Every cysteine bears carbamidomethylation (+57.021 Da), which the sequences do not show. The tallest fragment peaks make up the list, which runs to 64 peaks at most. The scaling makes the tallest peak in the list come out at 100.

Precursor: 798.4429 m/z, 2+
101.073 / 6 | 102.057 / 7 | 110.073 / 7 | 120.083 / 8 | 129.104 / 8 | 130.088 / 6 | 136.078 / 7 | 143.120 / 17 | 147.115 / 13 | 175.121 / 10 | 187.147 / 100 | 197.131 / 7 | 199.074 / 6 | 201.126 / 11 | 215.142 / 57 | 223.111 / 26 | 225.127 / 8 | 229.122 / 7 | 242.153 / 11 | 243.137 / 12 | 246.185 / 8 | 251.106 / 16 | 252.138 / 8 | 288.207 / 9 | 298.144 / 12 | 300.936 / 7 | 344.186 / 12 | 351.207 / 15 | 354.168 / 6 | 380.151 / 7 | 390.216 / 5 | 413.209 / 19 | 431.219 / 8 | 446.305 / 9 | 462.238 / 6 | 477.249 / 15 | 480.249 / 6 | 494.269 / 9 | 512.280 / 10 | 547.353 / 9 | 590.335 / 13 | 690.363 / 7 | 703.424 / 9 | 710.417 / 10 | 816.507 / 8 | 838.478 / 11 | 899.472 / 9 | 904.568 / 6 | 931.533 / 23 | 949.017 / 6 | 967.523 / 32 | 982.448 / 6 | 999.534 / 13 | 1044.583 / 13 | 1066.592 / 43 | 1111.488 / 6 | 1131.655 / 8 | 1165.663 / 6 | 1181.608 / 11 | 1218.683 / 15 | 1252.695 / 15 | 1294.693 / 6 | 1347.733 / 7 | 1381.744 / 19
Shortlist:
- TIESVVEQYTTVVK: 0.99
PTMs: none
Monoisotopic mass: 1594.8454 Da
Precursor error: +16.2 ppm
Matched intensity: 55%
Bonds covered: 11 of 13
Protein: Uridine kinase (udk, A0A1D2KAC8)
Protein's organism: Brochothrix thermosphacta
Observed mass: 1594.871 Da
Labelled peaks:
mz,ion
101.073,imm(Q)
102.057,imm(E)
129.104,y1-H2O
130.088,y1-NH3
136.078,imm(Y)
147.115,y1
187.147,a2
197.131,b2-H2O
201.126,int. TV
215.142,b2
225.127,int. IE-H2O
229.122,int. VE
243.137,int. IE
246.185,y2
344.186,b3
413.209,b4-H2O
431.219,b4
446.305,y4
512.280,b5-H2O
547.353,y5
710.417,y6
838.478,y7
967.523,y8
1066.592,y9
1165.663,y10
1252.695,y11
1381.744,y12

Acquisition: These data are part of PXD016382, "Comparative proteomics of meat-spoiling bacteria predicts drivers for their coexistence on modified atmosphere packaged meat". Sample details: material: bacterial cells; medium: meat simulation medium; time: exponential growth phase. The enzyme used for digestion was trypsin. Peptides were fragmented with HCD and the spectra were recorded on Q Exactive HF-X.